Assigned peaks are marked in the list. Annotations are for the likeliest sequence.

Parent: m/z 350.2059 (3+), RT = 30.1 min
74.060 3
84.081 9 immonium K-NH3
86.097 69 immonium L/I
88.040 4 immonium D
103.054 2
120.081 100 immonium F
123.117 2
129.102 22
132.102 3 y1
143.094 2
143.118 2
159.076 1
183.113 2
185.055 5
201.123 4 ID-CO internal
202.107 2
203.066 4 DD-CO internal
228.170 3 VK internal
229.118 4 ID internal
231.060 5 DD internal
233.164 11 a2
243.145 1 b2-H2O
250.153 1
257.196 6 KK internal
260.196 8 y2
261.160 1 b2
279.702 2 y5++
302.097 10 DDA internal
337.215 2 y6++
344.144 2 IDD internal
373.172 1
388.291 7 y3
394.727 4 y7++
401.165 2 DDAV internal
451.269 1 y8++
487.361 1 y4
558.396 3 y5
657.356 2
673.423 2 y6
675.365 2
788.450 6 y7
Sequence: FIDDAVKKL
Est. probability: 99%
Mods: none | Molecular formula: C49H81N11O14 | Theoretical neutral mass: 1047.5964 Da | Precursor mass error: -0.5 ppm | Matched intensity: 85% | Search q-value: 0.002 | Observed mass: 1047.596 Da | Residues whose order the peaks leave open: none

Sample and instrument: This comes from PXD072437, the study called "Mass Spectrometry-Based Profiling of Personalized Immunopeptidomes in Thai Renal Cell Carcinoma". The biological material was derived from Homo sapiens. Tissue pulverised and lysed; HLA class I complexes immunopurified with W6/32 antibody on Protein G; peptides eluted in 10% acetic acid; offline RP-HPLC into 11 pooled fractions; nano LC-MS/MS on Q Exactive, label-free. Recorded for this sample: material: kidney tumour tissue; clinical group: renal cell carcinoma; extract: HLA class I immunopeptides (W6/32 immunoprecipitation); fraction: 2. Digestion enzyme: none used. The spectra were recorded on Q Exactive HF.